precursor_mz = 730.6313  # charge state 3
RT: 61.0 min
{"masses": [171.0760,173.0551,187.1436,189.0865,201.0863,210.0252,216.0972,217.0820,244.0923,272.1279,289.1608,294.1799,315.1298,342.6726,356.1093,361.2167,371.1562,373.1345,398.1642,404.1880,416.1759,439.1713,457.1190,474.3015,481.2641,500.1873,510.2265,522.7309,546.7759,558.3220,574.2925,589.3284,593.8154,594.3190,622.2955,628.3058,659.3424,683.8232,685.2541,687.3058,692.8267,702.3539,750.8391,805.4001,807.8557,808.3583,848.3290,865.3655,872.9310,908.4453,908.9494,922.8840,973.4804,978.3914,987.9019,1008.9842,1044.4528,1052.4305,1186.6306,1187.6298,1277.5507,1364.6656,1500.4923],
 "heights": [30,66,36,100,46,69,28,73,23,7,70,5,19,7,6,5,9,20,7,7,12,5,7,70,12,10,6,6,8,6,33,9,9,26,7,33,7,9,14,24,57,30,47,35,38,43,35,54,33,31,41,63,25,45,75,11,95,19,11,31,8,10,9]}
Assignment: SEEDDDDEYMRSEDIVSR, probability 99%
PTMs: none | Chemical formula: C86H132N24O41S | Theoretical neutral mass: 2188.8703 Da | Mass error: +0.8 ppm | Matched intensity: 36% | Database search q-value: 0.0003 | Measured neutral mass: 2188.872 Da
Matched peaks: {"a2": 189.09, "b2": 217.08, "y3": 361.22, "y4": 474.30, "y9++": 546.78, "y5": 589.33, "y10++": 628.31, "y11-H2O++": 683.82, "y11++": 692.83, "y7": 805.40, "y13++": 807.86, "y13++ M+1": 808.36, "y14++": 865.37, "y15++": 922.88, "y16-H2O++": 978.39}

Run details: Origin (species): Salmo salar. Experimental condition: material: blood plasma. The proteins were cleaved with trypsin. Mass spectrometer used: Q Exactive.